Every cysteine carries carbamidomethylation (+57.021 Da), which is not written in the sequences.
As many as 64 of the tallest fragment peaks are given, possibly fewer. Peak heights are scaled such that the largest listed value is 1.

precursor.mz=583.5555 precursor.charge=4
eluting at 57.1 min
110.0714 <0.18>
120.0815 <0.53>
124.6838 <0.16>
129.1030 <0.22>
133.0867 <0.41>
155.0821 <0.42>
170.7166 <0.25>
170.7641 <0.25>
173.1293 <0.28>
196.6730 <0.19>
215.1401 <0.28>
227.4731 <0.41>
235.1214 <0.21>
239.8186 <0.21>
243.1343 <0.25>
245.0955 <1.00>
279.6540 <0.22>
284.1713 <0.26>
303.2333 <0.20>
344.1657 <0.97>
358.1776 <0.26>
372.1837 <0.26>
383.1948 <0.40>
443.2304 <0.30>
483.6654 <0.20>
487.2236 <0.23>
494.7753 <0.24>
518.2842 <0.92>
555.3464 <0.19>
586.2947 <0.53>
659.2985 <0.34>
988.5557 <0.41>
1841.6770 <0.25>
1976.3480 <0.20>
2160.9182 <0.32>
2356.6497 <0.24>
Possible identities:
- IEPM[Oxidation]VVPGVEFEPM[Oxidation]LIPHHK (confidence 90%)
Modified residues: oxidation on M4 and oxidation on M14
Calculated mass: 2330.1803 Da
Precursor error: +5.4 ppm
Cleavages seen: 6 of 19
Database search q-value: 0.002
Observed mass: 2330.193 Da
Order taken from the database: I1-E2, P3-M4, V6-E12, P13-I16, P17-H18, H19-K20
Assignments: 110.0714 is immonium H; 120.0815 is immonium F; 129.1030 is y1-H2O; 215.1401 is a2; 243.1343 is b2; 284.1713 is y2; 344.1657 is int. PM[Oxidation]V; 358.1776 is int. PM[Oxidation]L; 383.1948 is int. PGVE; 443.2304 is int. PM[Oxidation]VV; 487.2236 is b4; 494.7753 is y8++; 518.2842 is y4; 586.2947 is b5

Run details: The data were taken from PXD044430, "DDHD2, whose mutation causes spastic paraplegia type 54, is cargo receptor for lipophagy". Taxonomy: Homo sapiens. Conditions of this sample: strain: 293T; material: cell lysate; genotype: FLAG-DDHD2 overexpression; treatment: oleic acid; extract: anti-FLAG immunoprecipitation. Enzymatic digestion was performed using trypsin. Fragmentation: HCD; instrument: Orbitrap Fusion Lumos.